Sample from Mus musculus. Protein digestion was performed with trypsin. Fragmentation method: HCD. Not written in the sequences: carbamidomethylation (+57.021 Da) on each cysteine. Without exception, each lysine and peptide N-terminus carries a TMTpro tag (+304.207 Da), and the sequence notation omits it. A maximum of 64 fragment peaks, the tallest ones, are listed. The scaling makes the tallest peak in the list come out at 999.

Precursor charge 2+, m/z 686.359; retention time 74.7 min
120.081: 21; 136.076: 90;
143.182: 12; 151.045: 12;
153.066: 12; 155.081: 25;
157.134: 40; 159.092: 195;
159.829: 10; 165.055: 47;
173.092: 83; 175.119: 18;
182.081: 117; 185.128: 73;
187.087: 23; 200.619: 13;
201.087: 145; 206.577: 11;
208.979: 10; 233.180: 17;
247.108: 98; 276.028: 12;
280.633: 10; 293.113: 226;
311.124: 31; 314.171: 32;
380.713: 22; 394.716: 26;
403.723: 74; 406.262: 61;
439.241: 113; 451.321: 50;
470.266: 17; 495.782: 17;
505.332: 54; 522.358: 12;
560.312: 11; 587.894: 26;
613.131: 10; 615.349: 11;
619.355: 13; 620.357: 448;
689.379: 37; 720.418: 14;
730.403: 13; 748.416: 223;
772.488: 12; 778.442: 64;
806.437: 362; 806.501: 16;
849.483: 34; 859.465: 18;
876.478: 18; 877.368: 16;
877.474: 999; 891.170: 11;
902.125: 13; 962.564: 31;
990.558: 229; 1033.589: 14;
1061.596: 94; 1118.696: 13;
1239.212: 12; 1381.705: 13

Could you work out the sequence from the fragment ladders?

With m/z 686.359 and charge 2+, the precursor has a neutral mass of 1370.703 Da.

b ladder as read from the N-terminus, with a proton (1.007) as the base:
b1 406.262: +405.255 = T with the terminal +304.21
b2 505.332: +99.070 = V
b3 620.357: +115.025 = D
b4 806.437: +186.080 = W
b5 877.474: +71.037 = A
b6 990.558: +113.084 = L/I
b7 1061.596: +71.038 = A
The last b ion falls 292.10 short of MH+ minus water, which corresponds to perhaps E + Y (order unknown)

From these steps alone: TVDWALA<292.10>. Mass does not tell L from I, so L stands for either.

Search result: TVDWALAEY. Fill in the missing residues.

292.10: EY, 292.106 by calculation
Its calculated mass is 1370.704 Da, and the precursor gives 1370.703.

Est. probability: 99%
Peak assignments: 136.076: Imm-Y, 157.134: internal-AL-CO, 159.092: Imm-W, 173.092: internal-AE-CO, 182.081: y1, 185.128: internal-AL, 201.087: internal-AE, 293.113: y2-H2O, 311.124: y2, 314.171: internal-LAE, 406.262: b1, 505.332: b2, 620.357: b3, 778.442: a4, 806.437: b4, 849.483: a5, 859.465: b5-H2O, 877.474: b5, 962.564: a6, 990.558: b6, 1061.596: b7